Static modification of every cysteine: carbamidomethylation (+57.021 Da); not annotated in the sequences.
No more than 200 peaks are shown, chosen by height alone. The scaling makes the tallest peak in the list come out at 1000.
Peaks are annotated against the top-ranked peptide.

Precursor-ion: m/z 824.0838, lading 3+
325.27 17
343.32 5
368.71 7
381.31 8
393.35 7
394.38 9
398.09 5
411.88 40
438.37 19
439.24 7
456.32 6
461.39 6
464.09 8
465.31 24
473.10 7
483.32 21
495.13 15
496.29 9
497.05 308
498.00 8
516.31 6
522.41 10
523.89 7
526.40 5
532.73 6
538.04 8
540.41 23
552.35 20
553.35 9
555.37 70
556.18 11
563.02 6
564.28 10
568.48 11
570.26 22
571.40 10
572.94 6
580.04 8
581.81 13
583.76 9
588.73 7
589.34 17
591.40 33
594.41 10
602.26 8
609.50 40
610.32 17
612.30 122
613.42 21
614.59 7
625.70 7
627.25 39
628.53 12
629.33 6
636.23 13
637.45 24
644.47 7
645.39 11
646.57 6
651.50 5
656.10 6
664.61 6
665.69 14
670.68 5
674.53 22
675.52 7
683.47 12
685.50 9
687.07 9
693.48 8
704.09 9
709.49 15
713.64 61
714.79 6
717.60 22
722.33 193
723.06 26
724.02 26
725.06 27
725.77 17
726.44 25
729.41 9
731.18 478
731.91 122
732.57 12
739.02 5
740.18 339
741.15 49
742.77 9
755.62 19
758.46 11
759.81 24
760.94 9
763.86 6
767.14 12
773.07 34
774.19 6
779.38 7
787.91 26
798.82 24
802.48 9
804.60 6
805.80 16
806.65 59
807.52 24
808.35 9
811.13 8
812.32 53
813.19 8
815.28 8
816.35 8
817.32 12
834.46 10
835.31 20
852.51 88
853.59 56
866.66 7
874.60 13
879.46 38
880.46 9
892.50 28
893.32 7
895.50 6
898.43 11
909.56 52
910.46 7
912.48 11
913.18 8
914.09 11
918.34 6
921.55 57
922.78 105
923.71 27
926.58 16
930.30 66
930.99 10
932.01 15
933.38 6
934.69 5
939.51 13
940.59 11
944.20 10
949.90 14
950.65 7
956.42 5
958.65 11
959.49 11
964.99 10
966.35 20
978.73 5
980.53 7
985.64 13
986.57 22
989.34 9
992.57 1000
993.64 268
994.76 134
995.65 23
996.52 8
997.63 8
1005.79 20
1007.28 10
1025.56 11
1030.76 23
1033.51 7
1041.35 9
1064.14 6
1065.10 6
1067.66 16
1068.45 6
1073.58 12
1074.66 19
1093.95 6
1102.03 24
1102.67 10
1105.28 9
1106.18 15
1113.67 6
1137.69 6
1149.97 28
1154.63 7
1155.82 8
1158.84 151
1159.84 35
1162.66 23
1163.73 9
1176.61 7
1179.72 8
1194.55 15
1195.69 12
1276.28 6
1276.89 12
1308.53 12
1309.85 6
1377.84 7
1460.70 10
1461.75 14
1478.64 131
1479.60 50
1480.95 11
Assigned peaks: 555.37 is y5; 612.30 is y6; 879.46 is y9; 992.57 is y10; 497.05 is y10^2; 1162.66 is y12; 724.02 is y15^2; 1102.03 is y24^2; 1158.84 is y25^2; 483.32 is b6; 540.41 is b7; 909.56 is b11; 1478.64 is b17; 740.18 is b17^2; 465.31 is b6-18; 892.50 is b11-17; 731.18 is b17-18^2; 556.18 is y5 13C; 613.42 is y6 13C; 880.46 is y9 13C; 893.32 is b11-17 13C; 910.46 is b11 13C; 993.64 is y10 13C; 1163.73 is y12 13C; 1479.60 is b17 13C
Putative peptide: GPP(ox)GSAGAP(ox)GKDGLNGLP(ox)GPIGP(ox)P(ox)GPR
Chance of being right: 20%
Alternatives: GPP(ox)GSAGAP(ox)GKDGLNGLP(ox)GPIGP(ox)PGP(ox)R 20%; GPP(ox)GSAGAP(ox)GKDGLNGLP(ox)GPIGPP(ox)GP(ox)R 20%; GP(ox)PGSAGAP(ox)GKDGLNGLP(ox)GPIGP(ox)P(ox)GPR 5%
The peaks do not settle the modification site.
Neutral mass: 2469.230 Da

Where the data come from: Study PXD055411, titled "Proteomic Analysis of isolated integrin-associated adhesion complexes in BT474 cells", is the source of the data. Species sampled: Homo sapiens. Sample conditions: strain: BT474; material: isolated integrin-associated adhesion complexes. Analysis was carried out on LTQ FT. Fragments were measured at unit resolution, so match them within 0.5 m/z.